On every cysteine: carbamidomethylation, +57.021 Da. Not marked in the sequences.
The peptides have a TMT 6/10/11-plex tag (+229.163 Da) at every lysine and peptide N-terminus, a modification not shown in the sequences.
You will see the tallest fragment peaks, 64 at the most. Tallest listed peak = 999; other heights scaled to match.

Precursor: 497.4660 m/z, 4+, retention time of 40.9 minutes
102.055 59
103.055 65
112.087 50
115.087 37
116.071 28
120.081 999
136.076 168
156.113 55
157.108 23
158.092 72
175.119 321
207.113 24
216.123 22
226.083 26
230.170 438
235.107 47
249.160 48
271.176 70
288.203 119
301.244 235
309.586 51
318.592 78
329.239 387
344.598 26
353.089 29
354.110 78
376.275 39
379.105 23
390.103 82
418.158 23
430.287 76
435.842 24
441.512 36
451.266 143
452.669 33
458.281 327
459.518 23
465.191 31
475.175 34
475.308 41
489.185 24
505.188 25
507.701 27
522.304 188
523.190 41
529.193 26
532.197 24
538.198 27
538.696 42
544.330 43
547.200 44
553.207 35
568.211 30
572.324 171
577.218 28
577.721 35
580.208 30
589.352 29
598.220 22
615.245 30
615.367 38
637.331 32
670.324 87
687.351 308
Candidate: VENDFGSSSCDAYLR with a calcium ion in place of two protons (+37.947 Da); the site is not settled
Chance of being right: 0.90
Marked peaks:
120.081  F immonium
230.170  whole tag
329.239  b1
458.281  b2
175.119  y1
687.351  b4
301.244  a1
522.304  y4
572.324  b3
136.076  Y immonium
451.266  y3
288.203  y2
670.324  b4-NH3
430.287  a2
158.092  y1-NH3
271.176  y2-NH3
102.055  E immonium
112.087  R-NH3 immonium
235.107  int AY
544.330  a3
577.721  y10++ M+1
452.669  y7-H2O++
568.211  y10-H2O++
577.218  y10++
505.188  y8++
207.113  int AY-CO
157.108  y1-H2O
418.158  y6++

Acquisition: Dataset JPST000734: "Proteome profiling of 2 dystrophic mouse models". The sample analysed here came from Mus musculus. The sample: strain: C57BL/6 background; material: tibialis anterior muscle; health: mixed: healthy and Duchenne muscular dystrophy models; time: 80 weeks of age; multiplexed genotypes: wild type, mdx, mdx52 (3 mice each); fraction: IEF fraction 14. Cleaved with trypsin. The instrument in this experiment was Q Exactive; ions were fragmented by HCD.